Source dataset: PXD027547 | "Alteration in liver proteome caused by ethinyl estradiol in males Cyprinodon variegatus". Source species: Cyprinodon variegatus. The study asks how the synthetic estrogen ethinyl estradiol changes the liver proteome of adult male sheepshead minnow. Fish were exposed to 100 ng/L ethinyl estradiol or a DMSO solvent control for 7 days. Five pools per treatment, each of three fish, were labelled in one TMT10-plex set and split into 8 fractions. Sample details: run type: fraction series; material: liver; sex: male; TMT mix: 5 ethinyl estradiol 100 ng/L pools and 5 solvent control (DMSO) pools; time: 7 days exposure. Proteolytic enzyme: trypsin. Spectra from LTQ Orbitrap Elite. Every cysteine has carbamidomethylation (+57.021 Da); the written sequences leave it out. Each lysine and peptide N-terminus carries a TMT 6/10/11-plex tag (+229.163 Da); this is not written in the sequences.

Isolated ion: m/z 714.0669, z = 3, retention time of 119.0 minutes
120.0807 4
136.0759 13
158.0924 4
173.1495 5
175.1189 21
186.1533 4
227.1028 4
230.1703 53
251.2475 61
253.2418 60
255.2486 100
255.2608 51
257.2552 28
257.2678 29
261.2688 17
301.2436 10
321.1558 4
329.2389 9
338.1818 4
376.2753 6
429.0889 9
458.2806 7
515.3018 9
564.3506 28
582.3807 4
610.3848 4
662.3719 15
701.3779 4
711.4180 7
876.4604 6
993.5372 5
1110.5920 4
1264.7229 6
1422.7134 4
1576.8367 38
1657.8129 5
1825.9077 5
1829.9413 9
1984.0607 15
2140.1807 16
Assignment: VEGFVDKNNDLLYR
Est. probability: 0.99
Modified residues: only the fixed ones | Molecular formula: C91[13C]8H156N22[15N]2O28 | Error: +2.7 ppm | Backbone bonds with an ion: 8 of 13 | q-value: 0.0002 | Observed mass: 2139.179 Da
Peaks accounted for:
120.0807	immonium F
136.0759	immonium Y
158.0924	y1-NH3
175.1189	y1
230.1703	cleaved tag
301.2436	a1
321.1558	y2-NH3
329.2389	b1
338.1818	y2
458.2806	b2
515.3018	b3
564.3506	y4
662.3719	b4
701.3779	internal DKNN
876.4604	b6
1264.7229	y8
1576.8367	b10
2140.1807	p